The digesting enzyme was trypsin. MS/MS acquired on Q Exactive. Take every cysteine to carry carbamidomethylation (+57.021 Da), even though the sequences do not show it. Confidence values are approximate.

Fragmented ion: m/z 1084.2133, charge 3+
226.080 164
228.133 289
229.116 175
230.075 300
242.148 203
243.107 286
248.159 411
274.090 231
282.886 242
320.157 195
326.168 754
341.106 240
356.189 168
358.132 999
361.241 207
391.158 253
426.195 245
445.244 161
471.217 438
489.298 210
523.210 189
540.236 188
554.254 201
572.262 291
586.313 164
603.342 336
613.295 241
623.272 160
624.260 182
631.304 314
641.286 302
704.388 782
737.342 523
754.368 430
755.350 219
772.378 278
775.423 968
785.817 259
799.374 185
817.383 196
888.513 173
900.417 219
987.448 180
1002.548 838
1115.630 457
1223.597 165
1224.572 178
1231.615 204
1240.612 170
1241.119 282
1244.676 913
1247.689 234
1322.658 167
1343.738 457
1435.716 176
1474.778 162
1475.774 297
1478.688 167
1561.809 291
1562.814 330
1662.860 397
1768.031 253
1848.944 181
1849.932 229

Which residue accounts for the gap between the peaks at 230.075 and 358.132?
Peak-to-peak difference 128.057; matches glutamine (Q), residue mass 128.059.

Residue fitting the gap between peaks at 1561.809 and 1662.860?
The peaks are 101.051 apart, matching threonine (T) with residue mass 101.048.

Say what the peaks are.
248.159 (y2), 361.241 (y3), 489.298 (y4), 603.342 (y5), 704.388 (y6), 775.423 (y7), 888.513 (y8), 1002.548 (y9), 1115.630 (y10), 1244.676 (y11), 1343.738 (y12), 1474.778 (y13), 1561.809 (y14), 1662.860 (y15), 1848.944 (y16), 230.075 (b2), 358.132 (b3), 471.217 (b4), 572.262 (b5), 772.378 (b7), 586.313 (y5-NH3), 1231.615 (y22-NH3^2), 341.106 (b3-NH3), 554.254 (b5-H2O), 641.286 (b6-H2O), 754.368 (b7-H2O), 755.350 (b7-NH3), 228.133 (LN internal), 229.116 (LD internal), 242.148 (QL internal), 243.107 (NQ internal), 326.168 (PLD internal), 356.189 (NQL internal), 631.304 (PLDFGT internal), 1562.814 (y14 13C), 1849.932 (y16 13C)

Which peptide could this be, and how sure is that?
DNQLTSLPLDFGTWTSMVELNLATNQLTK
Certainty: confident